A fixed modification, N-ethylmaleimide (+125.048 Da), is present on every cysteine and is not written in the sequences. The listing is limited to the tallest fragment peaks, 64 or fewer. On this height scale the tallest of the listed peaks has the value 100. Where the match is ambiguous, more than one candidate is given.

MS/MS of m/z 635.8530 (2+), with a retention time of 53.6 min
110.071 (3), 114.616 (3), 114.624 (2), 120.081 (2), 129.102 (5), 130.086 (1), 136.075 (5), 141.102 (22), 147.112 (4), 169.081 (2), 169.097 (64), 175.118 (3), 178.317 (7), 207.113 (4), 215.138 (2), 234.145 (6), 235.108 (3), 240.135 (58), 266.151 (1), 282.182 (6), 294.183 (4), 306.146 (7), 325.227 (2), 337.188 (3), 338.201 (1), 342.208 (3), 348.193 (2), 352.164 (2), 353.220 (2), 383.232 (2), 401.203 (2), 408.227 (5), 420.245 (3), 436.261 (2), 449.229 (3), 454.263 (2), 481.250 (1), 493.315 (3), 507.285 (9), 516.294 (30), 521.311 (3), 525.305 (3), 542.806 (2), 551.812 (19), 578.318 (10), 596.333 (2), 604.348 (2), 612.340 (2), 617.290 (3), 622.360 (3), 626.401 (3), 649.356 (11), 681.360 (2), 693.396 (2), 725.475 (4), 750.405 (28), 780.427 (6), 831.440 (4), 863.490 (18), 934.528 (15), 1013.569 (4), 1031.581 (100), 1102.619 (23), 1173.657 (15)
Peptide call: PAAPALTAASSVSK
Reliability: 99%
PTMs: none | Chemical formula: C55H95N15O19 | Mass error: -1.1 ppm | Share of listed intensity explained: 84% | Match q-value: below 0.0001 | Measured neutral mass: 1269.691 Da | Termini: one end was not made by the enzyme | Residues whose order the peaks leave open: S11-V12
Assigned peaks: 1031.581 y11, 169.097 b2, 240.135 b3, 516.294 y11++, 750.405 y8, 1102.619 y12, 141.102 a2, 551.812 y12++, 863.490 y9, 934.528 y10, 1173.657 y13, 649.356 y7, 578.318 y6, 507.285 y5, 234.145 y2, 282.182 int. PAL, 408.227 b5, 129.102 y1-H2O, 1013.569 y11-H2O, 147.112 y1, 521.311 b6, 525.305 int. PALTAA, 493.315 a6, 337.188 b4, 420.245 y4, 622.360 b7, 542.806 y12-H2O++, 693.396 b8, 383.232 int. PALT, 353.220 int. APAL, 604.348 b7-H2O, 130.086 y1-NH3

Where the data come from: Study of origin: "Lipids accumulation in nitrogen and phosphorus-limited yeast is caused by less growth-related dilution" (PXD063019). The study's record names Yarrowia lipolytica and Rhodotorula toruloides. Experimental condition: strain: IFO0880; material: cells; method: label-free data-dependent acquisition, Orbitrap Fusion Lumos. Proteins were cut into peptides with trypsin. Fragmentation technique: HCD.